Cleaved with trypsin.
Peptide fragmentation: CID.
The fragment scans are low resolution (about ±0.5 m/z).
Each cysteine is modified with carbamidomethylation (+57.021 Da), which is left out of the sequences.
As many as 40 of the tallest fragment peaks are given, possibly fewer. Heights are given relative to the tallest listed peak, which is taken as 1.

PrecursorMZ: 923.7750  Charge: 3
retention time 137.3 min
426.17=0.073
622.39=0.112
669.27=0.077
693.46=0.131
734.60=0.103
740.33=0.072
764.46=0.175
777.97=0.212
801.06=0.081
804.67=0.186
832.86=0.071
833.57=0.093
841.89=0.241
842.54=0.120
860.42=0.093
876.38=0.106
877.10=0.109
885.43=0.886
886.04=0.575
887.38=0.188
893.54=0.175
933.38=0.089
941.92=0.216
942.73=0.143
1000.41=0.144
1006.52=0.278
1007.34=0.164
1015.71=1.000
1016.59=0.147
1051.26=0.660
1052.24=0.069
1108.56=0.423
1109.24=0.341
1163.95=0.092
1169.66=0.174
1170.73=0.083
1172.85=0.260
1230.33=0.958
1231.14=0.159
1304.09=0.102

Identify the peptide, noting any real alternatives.
YFDQDAFLSQSGQLYLEAAAMAHGK[Label:13C(6)15N(2)]
How sure: 0.99

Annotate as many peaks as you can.
426.17 b3
622.39 y6
669.27 b5
693.46 y7
734.60 y14++
740.33 b6
764.46 y8
777.97 y15++
801.06 b14++
832.86 y16-H2O++
841.89 y16++
876.38 y9-NH3 or y17-H2O++
885.43 y17++
887.38 b7
893.54 y9
941.92 y18++
1000.41 b8
1006.52 y10
1007.34 y10 isotope
1015.71 y19++
1051.26 y20++
1108.56 y21++
1169.66 y11
1170.73 y11 isotope
1172.85 y22++
1230.33 y23++
1304.09 y24++

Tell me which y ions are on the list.
y6, y7, y8, y9, y10, y11, y14, y15, y16, y17, y18, y19, y20, y21, y22, y23 and y24.

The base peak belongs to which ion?
m/z 1015.71 is due to y19++, that is, the last 19 residues (FLSQSGQLYLEAAAMAHGK), charge 2+.